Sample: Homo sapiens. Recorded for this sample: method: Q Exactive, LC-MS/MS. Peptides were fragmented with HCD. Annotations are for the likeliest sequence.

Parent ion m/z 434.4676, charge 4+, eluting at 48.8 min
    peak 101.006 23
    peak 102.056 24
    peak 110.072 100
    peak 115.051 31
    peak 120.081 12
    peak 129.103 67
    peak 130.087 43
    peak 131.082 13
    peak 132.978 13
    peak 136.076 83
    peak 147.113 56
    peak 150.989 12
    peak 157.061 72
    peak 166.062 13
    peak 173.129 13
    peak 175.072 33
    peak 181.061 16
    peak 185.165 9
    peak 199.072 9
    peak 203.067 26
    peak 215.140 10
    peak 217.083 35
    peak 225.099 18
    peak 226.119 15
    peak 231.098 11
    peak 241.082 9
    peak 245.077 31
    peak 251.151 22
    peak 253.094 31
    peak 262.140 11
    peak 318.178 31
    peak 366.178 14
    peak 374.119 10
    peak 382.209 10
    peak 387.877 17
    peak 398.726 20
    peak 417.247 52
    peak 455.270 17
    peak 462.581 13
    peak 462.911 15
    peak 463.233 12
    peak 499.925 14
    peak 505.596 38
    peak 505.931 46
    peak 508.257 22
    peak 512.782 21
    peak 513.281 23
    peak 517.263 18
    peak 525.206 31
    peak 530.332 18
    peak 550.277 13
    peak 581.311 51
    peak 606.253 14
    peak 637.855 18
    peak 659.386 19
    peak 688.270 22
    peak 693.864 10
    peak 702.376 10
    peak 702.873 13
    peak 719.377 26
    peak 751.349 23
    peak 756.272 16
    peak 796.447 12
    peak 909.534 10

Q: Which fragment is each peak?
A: y1 +K at 147.113, y2 +D at 262.140, y5 +QRI at 659.386, y6 +H at 796.447, y6²⁺ at 398.726, y7 +L at 909.534, y7²⁺ at 455.270, y8²⁺ +D at 512.782, y9²⁺ +H at 581.311, y9³⁺ at 387.877, y10²⁺ +I at 637.855, y11²⁺ +E at 702.376, b2 +SD at 203.067, y1-H2O at 129.103, y1-NH3 at 130.087, y11-NH3²⁺ at 693.864, a2 at 175.072, int(IHD) at 366.178, int(DEE) at 374.119, int(QRID) at 513.281, E immonium at 102.056, H immonium at 110.072, y11²⁺ iso1 at 702.873

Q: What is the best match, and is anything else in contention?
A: SDEEIHDLHQRIDK
Reliability: 99%

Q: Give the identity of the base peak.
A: The peak at m/z 110.072 is H immonium: the immonium ion of histidine.

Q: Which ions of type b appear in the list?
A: b2.